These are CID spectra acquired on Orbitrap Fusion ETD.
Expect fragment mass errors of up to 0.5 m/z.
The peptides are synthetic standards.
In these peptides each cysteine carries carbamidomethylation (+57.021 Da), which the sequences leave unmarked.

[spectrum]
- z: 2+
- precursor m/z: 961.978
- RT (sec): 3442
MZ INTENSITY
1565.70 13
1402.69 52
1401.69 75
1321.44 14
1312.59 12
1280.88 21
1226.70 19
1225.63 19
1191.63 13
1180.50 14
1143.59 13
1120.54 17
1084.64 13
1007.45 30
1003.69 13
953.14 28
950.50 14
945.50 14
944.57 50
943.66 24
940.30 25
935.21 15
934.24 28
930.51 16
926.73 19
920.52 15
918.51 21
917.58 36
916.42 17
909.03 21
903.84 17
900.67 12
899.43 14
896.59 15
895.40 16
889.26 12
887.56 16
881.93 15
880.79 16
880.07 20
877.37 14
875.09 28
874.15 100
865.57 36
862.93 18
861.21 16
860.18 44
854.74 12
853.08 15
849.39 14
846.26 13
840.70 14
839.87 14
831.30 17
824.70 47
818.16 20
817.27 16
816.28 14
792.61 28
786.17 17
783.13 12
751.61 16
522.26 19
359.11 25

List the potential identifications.
1. NMLYPLALSYLCHAVSA [very strong]

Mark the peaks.
| m/z | ion |
|---|---|
| 920.52 | y8 |
| 1007.45 | y9 |
| 1120.54 | y10 |
| 1191.63 | y11 |
| 1401.69 | y13 |
| 783.13 | y14++ |
| 359.11 | b3 |
| 522.26 | b4 |
| 916.42 | b8 |
| 1003.69 | b9 |
| 824.70 | b14++ |
| 874.15 | b15++ |
| 917.58 | b16++ |
| 899.43 | b8-NH3 |
| 953.14 | p-H2O++ |
| 1402.69 | y13 iso1 |

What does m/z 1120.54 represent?
The ion y10 accounts for m/z 1120.54: the last 10 residues (LSYLCHAVSA), charge 1+.

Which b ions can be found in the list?
b3, b4, b8, b9, b14, b15 and b16.

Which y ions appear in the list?
y8, y9, y10, y11, y13 and y14.

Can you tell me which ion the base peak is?
The signal at m/z 874.15 is annotated b15++: the first 15 residues (NMLYPLALSYLCHAV), charge 2+.